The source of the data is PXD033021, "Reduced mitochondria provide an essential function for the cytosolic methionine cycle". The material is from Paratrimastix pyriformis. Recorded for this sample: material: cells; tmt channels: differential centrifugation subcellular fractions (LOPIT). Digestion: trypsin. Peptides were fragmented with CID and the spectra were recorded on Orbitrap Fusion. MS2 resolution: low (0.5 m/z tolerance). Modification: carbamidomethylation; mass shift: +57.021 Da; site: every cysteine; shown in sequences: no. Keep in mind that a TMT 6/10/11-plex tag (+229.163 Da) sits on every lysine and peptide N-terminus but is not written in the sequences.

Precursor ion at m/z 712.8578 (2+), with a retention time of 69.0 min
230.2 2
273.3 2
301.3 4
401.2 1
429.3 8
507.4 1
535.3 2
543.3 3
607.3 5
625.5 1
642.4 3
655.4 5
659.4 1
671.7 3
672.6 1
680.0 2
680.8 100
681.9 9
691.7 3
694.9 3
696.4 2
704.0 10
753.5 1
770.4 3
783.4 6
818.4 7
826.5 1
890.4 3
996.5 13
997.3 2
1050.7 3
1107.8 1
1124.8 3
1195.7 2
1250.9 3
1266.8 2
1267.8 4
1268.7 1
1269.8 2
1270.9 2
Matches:
1. SSMPADITAM[Oxidation]R	highly likely
PTMs: oxidation on M10
Chemical formula: C55[13C]4H102N15[15N]O20S2
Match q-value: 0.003
Protein's organism: Paratrimastix pyriformis
Measured neutral mass: 1423.701 Da
Fragment ions: 535.3 b3 | 607.3 y5 | 704.0 precursor-H2O++ | 818.4 b6 | 890.4 y8